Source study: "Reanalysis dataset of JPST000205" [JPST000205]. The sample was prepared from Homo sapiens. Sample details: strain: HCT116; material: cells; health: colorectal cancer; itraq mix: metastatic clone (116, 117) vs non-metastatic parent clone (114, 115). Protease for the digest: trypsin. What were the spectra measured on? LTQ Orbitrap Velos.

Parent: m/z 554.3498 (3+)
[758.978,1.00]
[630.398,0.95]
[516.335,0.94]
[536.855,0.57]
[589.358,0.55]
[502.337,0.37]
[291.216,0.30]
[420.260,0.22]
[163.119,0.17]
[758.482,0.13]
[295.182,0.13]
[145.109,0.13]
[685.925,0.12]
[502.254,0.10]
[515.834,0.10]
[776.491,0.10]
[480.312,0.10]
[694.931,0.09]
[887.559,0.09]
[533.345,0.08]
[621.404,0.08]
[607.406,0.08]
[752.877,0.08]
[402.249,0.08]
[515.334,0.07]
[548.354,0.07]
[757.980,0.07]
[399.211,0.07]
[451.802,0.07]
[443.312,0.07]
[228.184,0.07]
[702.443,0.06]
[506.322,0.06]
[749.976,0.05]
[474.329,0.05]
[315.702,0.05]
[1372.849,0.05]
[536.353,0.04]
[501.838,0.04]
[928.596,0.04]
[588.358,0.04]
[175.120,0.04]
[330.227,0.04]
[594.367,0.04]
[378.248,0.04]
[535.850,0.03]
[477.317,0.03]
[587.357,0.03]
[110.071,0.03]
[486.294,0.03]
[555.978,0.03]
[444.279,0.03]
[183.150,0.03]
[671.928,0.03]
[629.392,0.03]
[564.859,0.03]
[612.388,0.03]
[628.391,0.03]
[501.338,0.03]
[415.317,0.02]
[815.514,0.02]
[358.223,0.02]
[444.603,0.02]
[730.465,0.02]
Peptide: (+144.10)-GK(+144.10)DIGK(+144.10)PIEK(+144.10)
Assignment confidence: 99%
Elemental formula: C64[13C]12H133N17[15N]4O19
Backbone bonds with an ion: 9 of 9
Taxon: Homo sapiens
Peak labels: 145.109 is whole tag, 291.216 is y1+, 295.182 is b3++, 315.702 is y4++, 330.227 is int(GK(+144.10)), 402.249 is y2-H2O+, 420.260 is y2+, 443.312 is int(IGK(+144.10)), 451.802 is y5++, 474.329 is b2+, 480.312 is y6++, 515.334 is y3-H2O+, 516.335 is b6++, 533.345 is y3+, 536.855 is y7++, 548.354 is p-H2O+++, 564.859 is b7++, 589.358 is b3+, 594.367 is y8++, 612.388 is y4-H2O+, 621.404 is b8++, 630.398 is y4+, 685.925 is b9++, 702.443 is b4+, 730.465 is y9++